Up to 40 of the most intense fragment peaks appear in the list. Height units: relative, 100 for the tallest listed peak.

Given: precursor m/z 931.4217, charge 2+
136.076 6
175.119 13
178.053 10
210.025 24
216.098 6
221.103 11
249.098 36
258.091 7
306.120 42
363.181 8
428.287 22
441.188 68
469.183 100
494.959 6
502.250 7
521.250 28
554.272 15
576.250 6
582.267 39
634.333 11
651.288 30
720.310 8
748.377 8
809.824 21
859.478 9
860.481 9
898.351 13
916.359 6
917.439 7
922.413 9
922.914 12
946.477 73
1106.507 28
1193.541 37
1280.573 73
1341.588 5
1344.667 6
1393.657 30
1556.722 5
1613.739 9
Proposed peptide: [Gln->pyro-Glu]-QHGYLSSC[Carbamidomethyl]PTNLGTGMR (high)
Calculated monoisotopic mass: 1860.8247 Da
Matched intensity: 84%
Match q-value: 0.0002
Protein: Arginine kinase (PLOB_00011078, A0ABN8QZ33)
Species: Porites lobata
Neutral mass: 1860.829 Da
Peak assignments: 175.12 y1, 363.18 y3, 521.25 y5, 634.33 y6, 748.38 y7, 946.48 y9, 1106.51 y10, 1193.54 y11, 1280.57 y12, 1393.66 y13, 1556.72 y14, 1613.74 y15, 249.10 b2, 306.12 b3, 469.18 b4, 582.27 b5, 916.36 b8, 1341.59 b12, 651.29 b6-H2O, 898.35 b8-H2O, 221.10 a2, 441.19 a4, 554.27 a5, 922.41 p-H2O++, 922.91 p-NH3++, 216.10 internal TN, 258.09 internal C[Carbamidomethyl]P, 136.08 imm. Y

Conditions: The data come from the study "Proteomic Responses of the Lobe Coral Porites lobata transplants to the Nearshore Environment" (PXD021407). Material from Porites lobata was analysed. Proteins were subjected to digestion with trypsin. The instrument was Q Exactive, and the fragmentation method was HCD.